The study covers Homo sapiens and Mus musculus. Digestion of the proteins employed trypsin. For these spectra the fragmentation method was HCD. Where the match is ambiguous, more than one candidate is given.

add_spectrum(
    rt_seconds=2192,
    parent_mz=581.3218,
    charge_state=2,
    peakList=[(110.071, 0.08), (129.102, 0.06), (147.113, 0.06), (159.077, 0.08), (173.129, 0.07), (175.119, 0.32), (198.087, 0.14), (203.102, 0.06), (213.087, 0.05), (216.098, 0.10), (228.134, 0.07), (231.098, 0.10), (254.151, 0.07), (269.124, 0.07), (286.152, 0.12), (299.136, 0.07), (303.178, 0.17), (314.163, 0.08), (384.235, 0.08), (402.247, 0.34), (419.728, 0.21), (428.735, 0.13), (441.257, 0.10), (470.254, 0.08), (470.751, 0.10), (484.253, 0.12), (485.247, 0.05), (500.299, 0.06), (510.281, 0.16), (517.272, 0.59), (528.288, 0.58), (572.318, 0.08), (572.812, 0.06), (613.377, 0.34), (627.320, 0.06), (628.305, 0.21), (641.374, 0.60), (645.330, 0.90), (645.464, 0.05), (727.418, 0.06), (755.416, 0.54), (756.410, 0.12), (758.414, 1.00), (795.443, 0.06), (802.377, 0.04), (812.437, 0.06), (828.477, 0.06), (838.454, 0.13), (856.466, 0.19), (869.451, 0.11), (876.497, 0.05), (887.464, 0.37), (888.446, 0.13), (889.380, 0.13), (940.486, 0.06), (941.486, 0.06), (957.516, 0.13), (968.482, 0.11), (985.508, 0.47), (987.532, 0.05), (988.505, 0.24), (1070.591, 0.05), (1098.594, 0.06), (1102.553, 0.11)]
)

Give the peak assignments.
mz,ion
175.12,y1
303.18,y2
876.50,y7
286.15,b2
528.29,b4
641.37,b5
987.53,b8
988.51,y8-17
269.12,b2-17
572.32,precursor-18^2
572.81,precursor-17^2

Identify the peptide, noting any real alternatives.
{"RELELAFQR": "probable"}